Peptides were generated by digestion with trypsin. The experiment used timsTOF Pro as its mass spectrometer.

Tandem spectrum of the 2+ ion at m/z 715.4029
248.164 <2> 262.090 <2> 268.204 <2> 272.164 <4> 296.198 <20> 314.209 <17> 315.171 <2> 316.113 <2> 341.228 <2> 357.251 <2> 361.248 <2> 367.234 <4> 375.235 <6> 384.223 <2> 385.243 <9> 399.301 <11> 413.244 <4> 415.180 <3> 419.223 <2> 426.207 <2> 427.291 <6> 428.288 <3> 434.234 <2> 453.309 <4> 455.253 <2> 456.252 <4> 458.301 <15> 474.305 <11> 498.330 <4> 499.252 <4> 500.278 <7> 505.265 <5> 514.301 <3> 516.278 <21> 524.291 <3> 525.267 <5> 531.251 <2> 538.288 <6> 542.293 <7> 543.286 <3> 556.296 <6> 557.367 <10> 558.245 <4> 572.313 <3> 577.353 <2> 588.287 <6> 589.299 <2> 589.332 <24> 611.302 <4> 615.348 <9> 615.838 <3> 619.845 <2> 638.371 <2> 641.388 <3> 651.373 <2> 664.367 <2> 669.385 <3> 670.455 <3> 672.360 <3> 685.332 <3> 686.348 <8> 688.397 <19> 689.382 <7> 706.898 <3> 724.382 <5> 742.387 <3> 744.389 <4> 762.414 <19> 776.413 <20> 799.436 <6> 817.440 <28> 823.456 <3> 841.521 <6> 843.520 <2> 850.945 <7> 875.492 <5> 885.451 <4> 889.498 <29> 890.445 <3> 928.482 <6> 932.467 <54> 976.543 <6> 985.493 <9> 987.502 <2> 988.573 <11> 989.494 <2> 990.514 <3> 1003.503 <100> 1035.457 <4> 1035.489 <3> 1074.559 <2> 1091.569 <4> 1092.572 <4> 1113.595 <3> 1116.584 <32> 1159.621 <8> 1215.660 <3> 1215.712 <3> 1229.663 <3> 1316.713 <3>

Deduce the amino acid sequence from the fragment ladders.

The precursor's neutral mass is 1428.791 Da, given m/z 715.4029 and charge 2+.

y series, read from the C-terminus, starting from water plus a proton (19.018):
y? 375.235: +356.217 = an unread stretch
y? 474.305: +99.070 = V
y? 589.332: +115.027 = D
y? 688.397: +99.065 = V
y? 817.440: +129.043 = E
y? 932.467: +115.027 = D
y? 1003.503: +71.036 = A
y? 1116.584: +113.081 = L/I
y? 1229.663: +113.079 = L/I
y? 1316.713: +87.050 = S
Delta (MH+ - last y): 113.09 = L/I

Series: b; read from: N-terminus; start: a proton (1.007):
b? 314.209: +313.202 = an unread stretch
b? 427.291: +113.082 = L/I
b? 498.330: +71.039 = A
b? 742.387: +244.057 = maybe D + E; order not shown

Putting the steps together: LSLLADEVDV{356.217}. This is not a full sequence. L stands for leucine or isoleucine, which have the same mass.

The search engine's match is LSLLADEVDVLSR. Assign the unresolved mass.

356.217 Da is LSR, whose residues add up to 356.217.
Total: 1428.782 Da calculated, 1428.791 Da from the precursor.

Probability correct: 0.99
Matched peaks: 296.198 b3-H2O | 314.209 b3 | 316.113 internal-ADE | 375.235 y3 | 385.243 internal-SLLA | 415.180 internal-ADEV | 427.291 b4 | 474.305 y4 | 498.330 b5 | 572.313 y5-NH3 | 589.332 y5 | 615.348 y11^2 | 688.397 y6 | 706.898 parent-NH3^2 | 724.382 b7-H2O | 742.387 b7 | 799.436 y7-H2O | 817.440 y7 | 823.456 b8-H2O | 932.467 y8 | 985.493 y9-H2O | 1003.503 y9 | 1116.584 y10 | 1229.663 y11 | 1316.713 y12